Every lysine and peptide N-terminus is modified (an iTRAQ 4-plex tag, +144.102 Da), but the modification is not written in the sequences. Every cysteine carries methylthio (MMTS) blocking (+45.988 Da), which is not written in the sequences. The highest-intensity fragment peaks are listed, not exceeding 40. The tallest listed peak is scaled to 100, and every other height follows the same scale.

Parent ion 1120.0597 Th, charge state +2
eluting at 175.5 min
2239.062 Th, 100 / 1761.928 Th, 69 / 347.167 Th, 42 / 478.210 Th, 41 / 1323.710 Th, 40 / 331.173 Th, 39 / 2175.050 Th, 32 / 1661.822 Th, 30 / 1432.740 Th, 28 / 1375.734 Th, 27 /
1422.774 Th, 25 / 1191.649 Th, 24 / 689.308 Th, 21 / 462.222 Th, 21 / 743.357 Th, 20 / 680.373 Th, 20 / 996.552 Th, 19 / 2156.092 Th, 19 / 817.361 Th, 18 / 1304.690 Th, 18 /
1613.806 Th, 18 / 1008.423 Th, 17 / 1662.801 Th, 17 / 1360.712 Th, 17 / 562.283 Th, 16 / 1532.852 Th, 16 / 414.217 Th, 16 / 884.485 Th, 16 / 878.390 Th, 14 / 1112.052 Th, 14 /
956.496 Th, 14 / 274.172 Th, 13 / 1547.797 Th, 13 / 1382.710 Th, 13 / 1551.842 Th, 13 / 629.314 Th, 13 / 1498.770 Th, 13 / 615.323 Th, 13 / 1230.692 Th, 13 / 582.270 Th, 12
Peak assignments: y8 996.552; y11 1323.710; y12 1422.774; y15 1761.928; b2 347.167; b3 478.210; b5 689.308; b6 817.361
Candidate peptides:
1. SDMPNQVNNVLGFPFLFR: 0.90
Modifications: only the fixed ones
Precursor error: -14.7 ppm
Share of listed intensity explained: 29%
Precursor neutral mass: 2238.105 Da
Residues the ladder does not order: S1-D2, P4-N5, N8-V10, L11-R18

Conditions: The sample originates from Acidithiobacillus ferrooxidans ATCC 53993. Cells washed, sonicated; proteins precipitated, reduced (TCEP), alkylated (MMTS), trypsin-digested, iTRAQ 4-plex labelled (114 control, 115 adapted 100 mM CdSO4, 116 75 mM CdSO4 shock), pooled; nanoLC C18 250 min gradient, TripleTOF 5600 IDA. Conditions of this sample: strain: ATCC 53993; material: cells; itraq mix: control (114), adapted to 100 mM CdSO4 (115), 60 min shock in 75 mM CdSO4 (116). The proteins were cleaved with trypsin. Source instrument: TripleTOF 5600.